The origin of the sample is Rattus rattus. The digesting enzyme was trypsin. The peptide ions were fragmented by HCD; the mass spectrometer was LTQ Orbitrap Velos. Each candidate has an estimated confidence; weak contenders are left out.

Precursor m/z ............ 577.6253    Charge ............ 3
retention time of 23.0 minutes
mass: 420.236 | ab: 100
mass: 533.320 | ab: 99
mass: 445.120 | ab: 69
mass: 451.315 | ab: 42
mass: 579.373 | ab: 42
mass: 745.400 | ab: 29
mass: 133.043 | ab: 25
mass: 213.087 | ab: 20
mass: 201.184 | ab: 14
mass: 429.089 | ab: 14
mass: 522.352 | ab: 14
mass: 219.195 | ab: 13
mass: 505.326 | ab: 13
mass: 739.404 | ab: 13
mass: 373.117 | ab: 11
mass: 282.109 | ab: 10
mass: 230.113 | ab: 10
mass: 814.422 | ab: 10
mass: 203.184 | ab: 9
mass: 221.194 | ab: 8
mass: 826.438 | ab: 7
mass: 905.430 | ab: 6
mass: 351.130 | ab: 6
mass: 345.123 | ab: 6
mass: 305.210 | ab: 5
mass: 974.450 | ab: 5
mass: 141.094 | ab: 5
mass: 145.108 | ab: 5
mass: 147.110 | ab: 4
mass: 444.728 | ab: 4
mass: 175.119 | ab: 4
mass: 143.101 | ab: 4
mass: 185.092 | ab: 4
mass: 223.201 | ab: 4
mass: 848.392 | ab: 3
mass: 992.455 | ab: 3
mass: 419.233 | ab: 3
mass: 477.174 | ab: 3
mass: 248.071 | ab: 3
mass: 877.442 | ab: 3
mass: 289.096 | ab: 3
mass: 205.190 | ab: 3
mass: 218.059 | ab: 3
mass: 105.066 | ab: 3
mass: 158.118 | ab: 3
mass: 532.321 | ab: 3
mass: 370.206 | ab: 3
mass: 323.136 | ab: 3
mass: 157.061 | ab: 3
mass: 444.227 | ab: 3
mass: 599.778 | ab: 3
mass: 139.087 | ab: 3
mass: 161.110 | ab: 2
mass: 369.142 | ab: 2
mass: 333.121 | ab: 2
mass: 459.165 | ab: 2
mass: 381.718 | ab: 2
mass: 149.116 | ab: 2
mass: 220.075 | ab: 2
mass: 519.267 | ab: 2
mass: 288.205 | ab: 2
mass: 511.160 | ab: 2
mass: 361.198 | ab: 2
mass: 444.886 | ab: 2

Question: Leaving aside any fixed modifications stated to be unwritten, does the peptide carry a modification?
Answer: Yes; an iTRAQ 8-plex tag on the N-terminus, carbamidomethylation on C5, carbamidomethylation on C7 and an iTRAQ 8-plex tag on K10.

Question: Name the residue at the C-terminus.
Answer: Residue: lysine (K).

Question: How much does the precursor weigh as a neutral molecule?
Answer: 1729.854 Da, calculated as (m/z − 1.00728) × 3.

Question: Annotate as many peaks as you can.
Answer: 451.315: y_1; 522.352: y_2; 579.373: y_3; 739.404: y_4; 370.206: y_4^2; 826.438: y_5; 599.778: y_8^2; 420.236: b_1; 533.320: b_2; 745.400: b_4; 905.430: b_5; 992.455: b_6; 974.450: b_6-H2O; 505.326: a_2; 877.442: a_5; 185.092: internal PD-CO; 213.087: internal PD; 218.059: internal C[+57.0215]G; 220.075: internal C[+57.0215]S-CO; 248.071: internal C[+57.0215]S; 289.096: internal C[+57.0215]GA; 373.117: internal PDC[+57.0215]; 133.043: imm C(cam); 305.210: intact tag

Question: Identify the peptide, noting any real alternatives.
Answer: [+304.2054]-DIPDC[+57.0215]SC[+57.0215]GAK[+304.2054] [confident, 99%]